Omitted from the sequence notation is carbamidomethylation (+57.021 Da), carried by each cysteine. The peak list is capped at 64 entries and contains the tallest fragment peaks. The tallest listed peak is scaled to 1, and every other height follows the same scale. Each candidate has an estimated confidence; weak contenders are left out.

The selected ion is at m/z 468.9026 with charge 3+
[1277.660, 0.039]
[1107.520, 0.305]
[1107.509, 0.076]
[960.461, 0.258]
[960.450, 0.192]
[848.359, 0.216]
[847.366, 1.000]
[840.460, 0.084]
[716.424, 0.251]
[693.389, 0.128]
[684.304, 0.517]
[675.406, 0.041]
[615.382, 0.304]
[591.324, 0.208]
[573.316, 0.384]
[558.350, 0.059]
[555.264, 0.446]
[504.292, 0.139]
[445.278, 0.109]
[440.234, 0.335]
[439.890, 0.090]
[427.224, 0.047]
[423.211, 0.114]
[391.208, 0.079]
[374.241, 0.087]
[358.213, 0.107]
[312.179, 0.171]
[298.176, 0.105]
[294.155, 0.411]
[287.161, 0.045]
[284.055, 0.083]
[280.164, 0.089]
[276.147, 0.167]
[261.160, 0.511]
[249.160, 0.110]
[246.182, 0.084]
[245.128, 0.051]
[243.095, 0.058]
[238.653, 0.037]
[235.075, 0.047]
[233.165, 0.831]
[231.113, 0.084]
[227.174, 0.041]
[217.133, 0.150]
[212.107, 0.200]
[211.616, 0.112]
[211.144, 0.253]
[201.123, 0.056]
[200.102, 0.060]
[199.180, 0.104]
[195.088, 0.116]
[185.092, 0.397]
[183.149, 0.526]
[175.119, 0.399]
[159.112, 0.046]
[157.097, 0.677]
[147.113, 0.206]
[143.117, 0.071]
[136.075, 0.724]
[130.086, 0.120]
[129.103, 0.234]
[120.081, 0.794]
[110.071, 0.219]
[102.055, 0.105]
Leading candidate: SPIFLYEDQHR
Conf.: very high
Also possible: nothing close
Elemental formula: C64H93N17O19
Theoretical neutral mass: 1403.6834 Da
Precursor error: +1.9 ppm
Explained intensity: 65%
Bonds covered: 10 of 10
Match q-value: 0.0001
Species: Danio rerio
Neutral mass: 1403.686 Da
Labelled peaks: y1 +R 175.119, y2 +H 312.179, y3 +Q 440.234, y4 +D 555.264, y5 +E 684.304, y6 +Y 847.366, y7 +L 960.450, y8 +F 1107.520, y10+++ +PI 439.890, b2 +SP 185.092, b3 +I 298.176, y3-NH3 423.211, y3-NH3++ 212.107, b3-H2O 280.164, a2 157.097, int. PI-CO 183.149, int. PI 211.144, int. IF-CO 233.165, int. IF 261.160, int. PIF 358.213, int. IFL 374.241, immonium E 102.055, immonium H 110.071, immonium F 120.081, immonium Y 136.075

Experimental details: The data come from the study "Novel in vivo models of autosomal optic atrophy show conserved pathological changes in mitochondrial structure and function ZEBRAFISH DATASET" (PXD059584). The analysed material came from Danio rerio. Recorded for this sample: material: larval heads. Digestion: trypsin. The peptides were measured on Q Exactive. The software merged each recognised isotope cluster into one peak at charge 1.